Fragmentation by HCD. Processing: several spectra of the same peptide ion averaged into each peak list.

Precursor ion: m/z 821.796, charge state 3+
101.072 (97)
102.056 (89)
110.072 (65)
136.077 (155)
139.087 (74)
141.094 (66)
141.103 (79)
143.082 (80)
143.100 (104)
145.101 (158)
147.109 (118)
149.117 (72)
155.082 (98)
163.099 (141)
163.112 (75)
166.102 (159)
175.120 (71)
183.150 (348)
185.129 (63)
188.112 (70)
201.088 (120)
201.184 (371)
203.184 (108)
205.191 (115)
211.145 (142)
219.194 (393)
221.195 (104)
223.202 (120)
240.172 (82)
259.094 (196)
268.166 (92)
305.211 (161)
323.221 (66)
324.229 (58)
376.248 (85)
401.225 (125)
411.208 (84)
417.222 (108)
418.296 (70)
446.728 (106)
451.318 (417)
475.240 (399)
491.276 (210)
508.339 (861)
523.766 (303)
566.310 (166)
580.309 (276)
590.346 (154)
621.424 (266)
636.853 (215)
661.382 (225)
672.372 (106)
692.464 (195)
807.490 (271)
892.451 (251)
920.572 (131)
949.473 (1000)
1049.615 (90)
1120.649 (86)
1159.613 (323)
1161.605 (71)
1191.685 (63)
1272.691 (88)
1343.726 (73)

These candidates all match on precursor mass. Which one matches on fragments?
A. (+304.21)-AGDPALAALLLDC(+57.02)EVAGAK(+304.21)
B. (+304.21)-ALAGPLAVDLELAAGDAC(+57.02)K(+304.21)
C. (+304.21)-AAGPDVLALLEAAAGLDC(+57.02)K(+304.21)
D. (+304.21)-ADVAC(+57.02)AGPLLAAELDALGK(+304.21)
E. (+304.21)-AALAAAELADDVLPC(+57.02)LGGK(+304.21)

The peptide is (+304.21)-ADVAC(+57.02)AGPLLAAELDALGK(+304.21) (D). The counts of b and y ions that match are 2 for A, 2 for B, 2 for C, 18 for D and 3 for E.

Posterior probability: 0.99
Fragment assignments:
b7: 949.473
y2: 508.339
y1: 451.318
int(PL-CO): 183.150
b9: 1159.613
y5: 807.490
y3: 621.424
b6: 892.451
b4: 661.382
b2: 491.276
y4: 692.464
intact tag: 305.211
b3: 590.346
int(PL): 211.145
y6: 920.572
int(AE): 201.088
int(GP): 155.082
int(GPL): 268.166
y7: 1049.615
imm. E: 102.056
b10: 1272.691
y8: 1120.649
b1: 376.248
int(AA): 143.082
b11: 1343.726
y9: 1191.685
int(LA): 185.129
int(PLL): 324.229